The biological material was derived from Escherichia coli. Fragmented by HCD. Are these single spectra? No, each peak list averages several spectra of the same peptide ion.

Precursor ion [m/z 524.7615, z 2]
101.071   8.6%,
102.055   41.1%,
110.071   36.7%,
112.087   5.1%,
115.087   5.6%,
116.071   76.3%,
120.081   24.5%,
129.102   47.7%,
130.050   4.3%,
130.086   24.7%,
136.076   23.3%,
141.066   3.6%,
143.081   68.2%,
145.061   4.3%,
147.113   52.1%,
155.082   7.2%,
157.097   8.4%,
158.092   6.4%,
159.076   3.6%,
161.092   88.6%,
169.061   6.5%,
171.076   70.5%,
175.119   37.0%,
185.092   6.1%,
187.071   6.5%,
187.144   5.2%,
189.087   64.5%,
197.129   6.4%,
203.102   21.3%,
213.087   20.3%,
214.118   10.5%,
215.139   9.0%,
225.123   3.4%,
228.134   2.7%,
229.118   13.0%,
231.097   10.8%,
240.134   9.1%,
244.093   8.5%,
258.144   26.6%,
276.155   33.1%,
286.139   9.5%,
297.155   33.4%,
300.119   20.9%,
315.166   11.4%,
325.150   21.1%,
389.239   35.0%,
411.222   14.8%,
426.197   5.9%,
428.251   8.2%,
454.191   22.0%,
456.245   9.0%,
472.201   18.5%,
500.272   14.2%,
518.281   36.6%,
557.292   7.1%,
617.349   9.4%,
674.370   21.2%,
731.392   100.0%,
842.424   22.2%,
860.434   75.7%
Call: STEGGVEIEK
Certainty: 99%
Modified residues: none
Calculated monoisotopic mass: 1047.5084 Da
Species: Escherichia coli
Peak assignments:
m/z 102.055: E immonium
m/z 129.102: y(1)-H2O
m/z 130.086: y(1)-NH3
m/z 147.113: y(1)
m/z 157.097: int GV
m/z 159.076: int EG-CO
m/z 161.092: a(2)
m/z 169.061: int EG-H2O
m/z 171.076: b(2)-H2O
m/z 187.071: int EG
m/z 189.087: b(2)
m/z 203.102: int TE-CO
m/z 213.087: int TE-H2O
m/z 214.118: int GGV
m/z 229.118: int VE
m/z 231.097: int TE
m/z 244.093: int EGG
m/z 258.144: y(2)-H2O
m/z 276.155: y(2)
m/z 286.139: int GVE
m/z 300.119: b(3)-H2O
m/z 389.239: y(3)
m/z 500.272: y(4)-H2O
m/z 518.281: y(4)
m/z 617.349: y(5)
m/z 674.370: y(6)
m/z 731.392: y(7)
m/z 842.424: y(8)-H2O
m/z 860.434: y(8)